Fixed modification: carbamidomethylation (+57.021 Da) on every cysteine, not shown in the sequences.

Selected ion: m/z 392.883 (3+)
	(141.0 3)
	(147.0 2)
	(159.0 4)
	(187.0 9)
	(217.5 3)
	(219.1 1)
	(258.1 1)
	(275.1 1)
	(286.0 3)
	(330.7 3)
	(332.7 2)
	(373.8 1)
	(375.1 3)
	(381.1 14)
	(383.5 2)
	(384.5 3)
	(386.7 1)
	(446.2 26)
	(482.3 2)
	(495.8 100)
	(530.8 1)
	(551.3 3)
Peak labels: 332.7 y5++ | 446.2 y7++ +NI | 495.8 y8++ +V | 187.0 b2 +GE | 286.0 b3 +V | 381.1 y6-NH3++ | 551.3 y9-H2O++ | 159.0 a2
Matches: {"GEVNIDDLK[Label:13C(6)15N(2)]R[Label:13C(6)15N(4)]": "99%"}
Modified residues: a heavy SILAC label on K9 and a heavy SILAC label on R10
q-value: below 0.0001
Protein's organism: Staphylococcus aureus
Measured neutral mass: 1175.627 Da

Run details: The sample was prepared from Staphylococcus aureus subsp. aureus str. Newman. The sample was digested using trypsin. Fragmentation method: CID. MS2 resolution: low (0.5 m/z tolerance).